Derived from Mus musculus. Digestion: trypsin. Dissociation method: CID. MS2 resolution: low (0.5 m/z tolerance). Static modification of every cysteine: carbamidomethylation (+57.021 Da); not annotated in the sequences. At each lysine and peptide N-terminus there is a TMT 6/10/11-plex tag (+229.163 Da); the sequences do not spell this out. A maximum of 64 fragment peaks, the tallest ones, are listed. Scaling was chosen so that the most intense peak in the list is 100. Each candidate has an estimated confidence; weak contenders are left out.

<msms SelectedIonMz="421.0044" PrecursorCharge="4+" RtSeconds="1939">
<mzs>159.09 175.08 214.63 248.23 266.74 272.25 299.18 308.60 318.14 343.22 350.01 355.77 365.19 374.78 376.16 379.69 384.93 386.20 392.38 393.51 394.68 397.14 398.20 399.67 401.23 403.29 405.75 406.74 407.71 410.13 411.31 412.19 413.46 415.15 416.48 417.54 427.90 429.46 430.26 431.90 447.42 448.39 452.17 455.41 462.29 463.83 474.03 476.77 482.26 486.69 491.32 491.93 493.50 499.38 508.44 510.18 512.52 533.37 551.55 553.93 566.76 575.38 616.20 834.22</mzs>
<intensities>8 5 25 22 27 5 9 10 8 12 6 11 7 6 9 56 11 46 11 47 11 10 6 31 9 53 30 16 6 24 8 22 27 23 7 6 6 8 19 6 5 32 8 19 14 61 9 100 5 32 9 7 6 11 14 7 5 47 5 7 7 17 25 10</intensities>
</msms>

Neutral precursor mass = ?
Neutral mass = 4 × (m/z − 1.00728) = 1679.988 Da.

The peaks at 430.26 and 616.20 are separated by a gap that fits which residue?
Gap of 185.94 observed, consistent with residue mass 186.08 for tryptophan (W).

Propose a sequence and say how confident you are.
TVWLGHPEKR, secure

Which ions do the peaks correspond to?
mz,ion
159.09,immonium W
175.08,y1
266.74,y2^2
379.69,y4^2
384.93,b5-H2O^2
393.51,b5^2
412.19,b2-H2O or y8-H2O^3
430.26,b2
448.39,y5^2
462.29,b6^2
476.77,y6^2
533.37,y7^2
575.38,b8^2
616.20,b3